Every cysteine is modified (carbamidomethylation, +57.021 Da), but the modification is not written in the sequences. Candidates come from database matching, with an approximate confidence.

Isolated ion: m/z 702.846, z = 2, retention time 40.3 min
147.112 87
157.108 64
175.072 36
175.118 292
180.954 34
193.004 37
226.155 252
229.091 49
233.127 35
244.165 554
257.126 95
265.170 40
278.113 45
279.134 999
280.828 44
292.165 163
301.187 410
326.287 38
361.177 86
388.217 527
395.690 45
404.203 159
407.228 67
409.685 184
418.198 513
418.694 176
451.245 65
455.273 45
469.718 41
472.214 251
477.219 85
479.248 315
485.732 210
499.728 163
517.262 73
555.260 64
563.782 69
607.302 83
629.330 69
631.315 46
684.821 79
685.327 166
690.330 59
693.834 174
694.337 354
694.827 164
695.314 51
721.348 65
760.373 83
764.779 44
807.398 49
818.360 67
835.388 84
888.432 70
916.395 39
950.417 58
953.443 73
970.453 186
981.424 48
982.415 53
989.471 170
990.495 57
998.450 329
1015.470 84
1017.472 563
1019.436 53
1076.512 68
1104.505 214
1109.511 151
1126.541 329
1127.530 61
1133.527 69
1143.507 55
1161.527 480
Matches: {"RQGISSMQESGPK": "very strong, 99%"}
Formula: C56H97N19O21S
Theoretical neutral mass: 1403.6827 Da
Share of listed intensity explained: 37%
Precursor neutral mass: 1403.677 Da
Annotated peaks: 147.112 y1, 226.155 y2-18, 244.165 y2, 301.187 y3, 388.217 y4, 455.273 b4, 517.262 y5, 629.330 b6, 693.834 p-18^2+, 694.337 p-17^2+, 760.373 b7, 888.432 b8, 950.417 y9, 1017.472 b9, 1076.512 a10, 1104.505 b10, 1133.527 a11, 1143.507 b11-18, 1161.527 b11

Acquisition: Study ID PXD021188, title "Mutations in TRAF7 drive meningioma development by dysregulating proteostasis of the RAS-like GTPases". Organism: Homo sapiens. The study asks how loss of the E3 ubiquitin ligase TRAF7, mutated in meningioma, rewires the proteome of primary meningeal cells. These shotgun proteome runs likely compare TRAF7 knockdown (shTRAF7) with GFP control knockdown (shGFP), in triplicate. Conditions of this sample: material: primary meningeal cells; extract: tryptic digest, total proteome. Digestion was done with trypsin. Instrument = Q Exactive HF.